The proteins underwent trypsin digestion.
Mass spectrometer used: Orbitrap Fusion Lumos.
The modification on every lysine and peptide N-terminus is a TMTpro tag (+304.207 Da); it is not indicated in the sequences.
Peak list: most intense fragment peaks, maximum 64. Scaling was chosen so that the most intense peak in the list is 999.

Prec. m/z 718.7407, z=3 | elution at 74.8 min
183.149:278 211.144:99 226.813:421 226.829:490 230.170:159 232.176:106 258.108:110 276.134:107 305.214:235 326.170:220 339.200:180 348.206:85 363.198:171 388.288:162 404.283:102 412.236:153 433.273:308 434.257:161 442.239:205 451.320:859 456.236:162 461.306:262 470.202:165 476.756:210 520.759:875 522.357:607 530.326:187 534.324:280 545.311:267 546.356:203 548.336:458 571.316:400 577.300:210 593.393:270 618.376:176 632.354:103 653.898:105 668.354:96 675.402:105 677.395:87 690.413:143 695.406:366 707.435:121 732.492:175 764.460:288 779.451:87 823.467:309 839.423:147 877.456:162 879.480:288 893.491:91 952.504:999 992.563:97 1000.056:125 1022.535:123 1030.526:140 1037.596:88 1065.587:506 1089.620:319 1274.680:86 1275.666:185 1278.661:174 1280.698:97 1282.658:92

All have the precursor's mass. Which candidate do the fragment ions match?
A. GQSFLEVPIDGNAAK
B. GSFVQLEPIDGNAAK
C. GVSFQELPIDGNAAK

C, peptide GVSFQELPIDGNAAK.

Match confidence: 0.99
Fragment assignments:
183.149: internal LP-28
211.144: internal LP
258.108: internal QE
276.134: internal FQ
305.214: intact tag
326.170: internal PID
451.320: y1
461.306: b2
522.357: y2
530.326: b3-18
545.311: y8^2
548.336: b3
593.393: y3
677.395: b4-18
690.413: y4-17
695.406: b4
707.435: y4
764.460: y5
823.467: b5
879.480: y6
952.504: b6
992.563: y7
1037.596: a7
1065.587: b7
1089.620: y8